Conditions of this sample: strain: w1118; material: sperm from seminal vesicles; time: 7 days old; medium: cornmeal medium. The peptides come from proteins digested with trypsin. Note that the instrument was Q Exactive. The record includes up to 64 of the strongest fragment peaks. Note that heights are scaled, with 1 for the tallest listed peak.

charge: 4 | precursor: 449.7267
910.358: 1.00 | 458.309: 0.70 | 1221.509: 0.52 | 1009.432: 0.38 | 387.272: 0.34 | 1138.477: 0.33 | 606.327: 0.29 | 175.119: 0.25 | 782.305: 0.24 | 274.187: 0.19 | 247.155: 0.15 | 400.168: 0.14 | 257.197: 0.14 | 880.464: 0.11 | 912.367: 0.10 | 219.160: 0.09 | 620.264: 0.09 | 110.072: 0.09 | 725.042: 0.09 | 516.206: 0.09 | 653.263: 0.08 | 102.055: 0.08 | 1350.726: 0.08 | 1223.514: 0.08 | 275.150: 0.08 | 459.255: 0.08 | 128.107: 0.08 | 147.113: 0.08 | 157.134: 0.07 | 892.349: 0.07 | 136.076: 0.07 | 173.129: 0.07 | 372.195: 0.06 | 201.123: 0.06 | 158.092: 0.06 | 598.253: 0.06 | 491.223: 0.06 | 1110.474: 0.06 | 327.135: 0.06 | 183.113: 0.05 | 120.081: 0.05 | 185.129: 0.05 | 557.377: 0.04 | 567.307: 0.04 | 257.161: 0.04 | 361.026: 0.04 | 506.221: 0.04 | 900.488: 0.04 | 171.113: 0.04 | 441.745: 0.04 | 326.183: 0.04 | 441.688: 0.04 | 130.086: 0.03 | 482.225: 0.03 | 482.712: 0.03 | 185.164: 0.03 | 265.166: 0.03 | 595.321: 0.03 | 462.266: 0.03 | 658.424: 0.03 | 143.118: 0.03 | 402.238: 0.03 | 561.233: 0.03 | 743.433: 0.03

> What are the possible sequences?
1) ERDDHEQVETVALVR (prob. 99%)

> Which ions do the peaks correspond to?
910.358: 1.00 [b(7)] | 458.309: 0.70 [y(4)] | 1221.509: 0.52 [b(10)-H2O] | 1009.432: 0.38 [b(8)] | 387.272: 0.34 [y(3)] | 1138.477: 0.33 [b(9)] | 606.327: 0.29 [n/a] | 175.119: 0.25 [y(1)] | 782.305: 0.24 [b(6)] | 274.187: 0.19 [y(2)] | 247.155: 0.15 [n/a] | 400.168: 0.14 [n/a] | 257.197: 0.14 [n/a] | 880.464: 0.11 [n/a] | 912.367: 0.10 [n/a] | 219.160: 0.09 [n/a] | 620.264: 0.09 [b(10)++] | 110.072: 0.09 [immonium H] | 725.042: 0.09 [n/a] | 516.206: 0.09 [b(4)] | 653.263: 0.08 [b(5)] | 102.055: 0.08 [a(1)] | 1350.726: 0.08 [n/a] | 1223.514: 0.08 [n/a] | 275.150: 0.08 [n/a] | 459.255: 0.08 [n/a] | 128.107: 0.08 [n/a] | 147.113: 0.08 [n/a] | 157.134: 0.07 [int(AL-CO)] | 892.349: 0.07 [b(7)-H2O] | 136.076: 0.07 [n/a] | 173.129: 0.07 [int(TV-CO)] | 372.195: 0.06 [n/a] | 201.123: 0.06 [int(TV)] | 158.092: 0.06 [y(1)-NH3] | 598.253: 0.06 [n/a] | 491.223: 0.06 [n/a] | 1110.474: 0.06 [a(9)] | 327.135: 0.06 [b(5)++] | 183.113: 0.05 [int(TV-H2O)] | 120.081: 0.05 [n/a] | 185.129: 0.05 [int(AL)] | 557.377: 0.04 [y(5)] | 567.307: 0.04 [n/a] | 257.161: 0.04 [y(2)-NH3] | 361.026: 0.04 [n/a] | 506.221: 0.04 [n/a] | 900.488: 0.04 [n/a] | 171.113: 0.04 [int(VA)] | 441.745: 0.04 [n/a] | 326.183: 0.04 [n/a] | 441.688: 0.04 [n/a] | 130.086: 0.03 [n/a] | 482.225: 0.03 [n/a] | 482.712: 0.03 [n/a] | 185.164: 0.03 [n/a] | 265.166: 0.03 [n/a] | 595.321: 0.03 [n/a] | 462.266: 0.03 [n/a] | 658.424: 0.03 [y(6)] | 143.118: 0.03 [int(VA-CO)] | 402.238: 0.03 [n/a] | 561.233: 0.03 [b(9)-NH3++] | 743.433: 0.03 [n/a]